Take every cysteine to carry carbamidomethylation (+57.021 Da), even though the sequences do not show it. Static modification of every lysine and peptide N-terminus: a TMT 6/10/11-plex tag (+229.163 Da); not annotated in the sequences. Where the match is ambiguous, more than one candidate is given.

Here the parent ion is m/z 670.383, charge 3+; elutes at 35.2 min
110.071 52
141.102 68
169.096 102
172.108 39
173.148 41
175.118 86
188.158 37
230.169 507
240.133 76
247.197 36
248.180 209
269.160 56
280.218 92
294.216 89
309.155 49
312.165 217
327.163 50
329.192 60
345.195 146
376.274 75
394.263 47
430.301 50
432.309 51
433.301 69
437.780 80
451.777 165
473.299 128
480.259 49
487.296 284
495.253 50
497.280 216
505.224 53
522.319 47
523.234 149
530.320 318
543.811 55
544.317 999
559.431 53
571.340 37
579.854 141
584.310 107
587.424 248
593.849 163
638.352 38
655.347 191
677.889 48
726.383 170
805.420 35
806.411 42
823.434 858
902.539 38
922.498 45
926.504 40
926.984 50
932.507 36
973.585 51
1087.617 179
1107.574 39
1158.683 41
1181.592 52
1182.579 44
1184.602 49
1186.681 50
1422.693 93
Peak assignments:
  175.118 y1 +R
  329.192 y3 +PG
  497.280 y5 +PA
  584.310 y6 +S
  655.347 y7 +A
  726.383 y8 +A
  823.434 y9 +P
  922.498 y10 +V
  1107.574 y12 +AN
  1422.693 y15 +PMS
  587.424 b1 +K
  294.216 b1++
  902.539 b4 +PMS
  451.777 b4++
  973.585 b5 +A
  487.296 b5++
  1087.617 b6 +N
  544.317 b6++
  1186.681 b7 +V
  593.849 b7++
  677.889 b9++ +PA
  312.165 y3-NH3
  480.259 y5-NH3
  805.420 y9-H2O
  806.411 y9-NH3
  559.431 a1
  141.102 int(PA-CO)
  169.096 int(PA)
  240.133 int(PAA)
  327.163 int(PAAS)
  495.253 int(PAASPA)
  230.169 intact tag
Best match: KPMSANVPAASPAPGR (prob. 99%)
Molecular formula: C82[13C]8H151N23[15N]2O24S
Share of listed intensity explained: 69%
Taxon: Mus musculus
Precursor neutral mass: 2008.127 Da
Residues the ladder does not order: P2-S4, P12-A13, P14-G15

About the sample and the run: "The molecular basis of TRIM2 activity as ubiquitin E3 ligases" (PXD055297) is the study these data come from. The study's record names Homo sapiens and Mus musculus. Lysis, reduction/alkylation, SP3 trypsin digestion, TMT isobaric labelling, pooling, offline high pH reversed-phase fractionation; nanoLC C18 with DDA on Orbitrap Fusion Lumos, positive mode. Proteins were cut into peptides with trypsin. The fragmentation method was HCD.